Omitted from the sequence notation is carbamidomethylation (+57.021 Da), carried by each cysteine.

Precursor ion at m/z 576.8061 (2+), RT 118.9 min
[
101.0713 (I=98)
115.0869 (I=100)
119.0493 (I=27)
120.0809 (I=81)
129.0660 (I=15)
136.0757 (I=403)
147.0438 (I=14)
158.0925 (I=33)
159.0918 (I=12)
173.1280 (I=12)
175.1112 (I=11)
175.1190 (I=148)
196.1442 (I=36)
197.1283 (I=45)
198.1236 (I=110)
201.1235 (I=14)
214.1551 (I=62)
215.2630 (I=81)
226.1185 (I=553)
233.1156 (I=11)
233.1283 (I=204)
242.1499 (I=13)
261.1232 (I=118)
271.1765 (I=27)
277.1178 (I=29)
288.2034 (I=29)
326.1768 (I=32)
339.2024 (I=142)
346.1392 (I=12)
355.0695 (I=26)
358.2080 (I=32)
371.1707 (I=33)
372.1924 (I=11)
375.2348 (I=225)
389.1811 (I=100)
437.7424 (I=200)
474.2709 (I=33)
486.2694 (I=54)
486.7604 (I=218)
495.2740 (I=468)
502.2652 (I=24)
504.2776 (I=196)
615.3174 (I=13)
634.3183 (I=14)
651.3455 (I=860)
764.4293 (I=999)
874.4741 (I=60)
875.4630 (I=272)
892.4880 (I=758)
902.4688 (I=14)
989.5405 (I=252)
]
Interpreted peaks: y6 at 764.43; y5 at 651.35; y7 at 892.49; int PQ at 226.12; y8^2 at 495.27; immonium Y at 136.08; y7-NH3 at 875.46; y8 at 989.54; y3 at 375.23; y8-NH3^2 at 486.76; a2 at 233.13; y7-H2O^2 at 437.74; y4 at 504.28; y1 at 175.12; int PQI at 339.20; b2 at 261.12; int PQ-CO at 198.12; b3 at 389.18; immonium Q at 101.07; immonium F at 120.08; int QI-CO at 214.16; y7-H2O at 874.47; y4-H2O at 486.27; a4 at 474.27; b3-H2O at 371.17; y1-NH3 at 158.09; y5^2 at 326.18; y3-NH3 at 358.21; y2 at 288.20; int FE at 277.12; y2-NH3 at 271.18; b4 at 502.27; int SI at 201.12; y5-NH3 at 634.32; int PQIFE at 615.32; int QI at 242.15; int SI-CO at 173.13
Peptide candidates: {"YPQIFESIR": "99%"}
Calculated mass: 1151.5975 Da
Error: +0.1 ppm
Share of listed intensity explained: 94%
Bonds covered: 8 of 8
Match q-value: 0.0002
Precursor neutral mass: 1151.598 Da
Residues the ladder does not order: none

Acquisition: Derived from Nautilia sp. PV-1. Sample details: strain: PV-1; material: cells; genome: NZ_CP026530. Cleavage enzyme: trypsin. MS/MS acquired on Q Exactive HF.